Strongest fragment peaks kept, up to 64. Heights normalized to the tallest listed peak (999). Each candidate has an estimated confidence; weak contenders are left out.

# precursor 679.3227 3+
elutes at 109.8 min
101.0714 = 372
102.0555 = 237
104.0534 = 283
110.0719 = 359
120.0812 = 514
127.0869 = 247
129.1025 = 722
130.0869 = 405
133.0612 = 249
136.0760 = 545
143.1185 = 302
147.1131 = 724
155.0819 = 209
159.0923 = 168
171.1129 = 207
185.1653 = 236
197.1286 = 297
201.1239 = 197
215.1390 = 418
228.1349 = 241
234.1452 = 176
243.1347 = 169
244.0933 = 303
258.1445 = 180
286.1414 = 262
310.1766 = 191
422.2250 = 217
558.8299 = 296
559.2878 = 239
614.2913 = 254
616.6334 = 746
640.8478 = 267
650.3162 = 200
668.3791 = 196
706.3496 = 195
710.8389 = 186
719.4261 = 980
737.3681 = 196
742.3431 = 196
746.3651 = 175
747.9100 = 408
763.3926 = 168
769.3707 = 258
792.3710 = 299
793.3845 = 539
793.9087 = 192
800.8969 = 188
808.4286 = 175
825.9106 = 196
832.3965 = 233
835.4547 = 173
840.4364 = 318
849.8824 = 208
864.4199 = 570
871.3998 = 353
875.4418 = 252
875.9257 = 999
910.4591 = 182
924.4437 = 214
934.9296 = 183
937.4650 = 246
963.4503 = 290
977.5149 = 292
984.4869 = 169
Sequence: MGPPYAGQQELASFHSTSK
Conf.: 0.99
Calculated mass: 2034.9469 Da | Backbone bonds with an ion: 10 of 18 | Species: Homo sapiens | Observed mass: 2034.946 Da
What each peak is: 147.1131 y1+ | 234.1452 y2+ | 422.2250 y4+ | 559.2878 y5+ | 706.3496 y6+ | 793.3845 y7+ | 864.4199 y8+ | 977.5149 y9+ | 875.9257 y16++ | 924.4437 y17++ | 616.6334 y17+++ | 129.1025 y1-H2O+ | 130.0869 y1-NH3+ | 159.0923 y3-H2O++ | 614.2913 PPYAGQ internal | 101.0714 immonium Q | 102.0555 immonium E | 104.0534 immonium M | 110.0719 immonium H | 120.0812 immonium F | 136.0760 immonium Y

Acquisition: Source organism: Homo sapiens. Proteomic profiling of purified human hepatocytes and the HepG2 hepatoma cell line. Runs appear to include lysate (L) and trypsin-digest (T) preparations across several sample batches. Experimental condition: method: Q Exactive, LC-MS/MS. MS2 fragmentation method: HCD.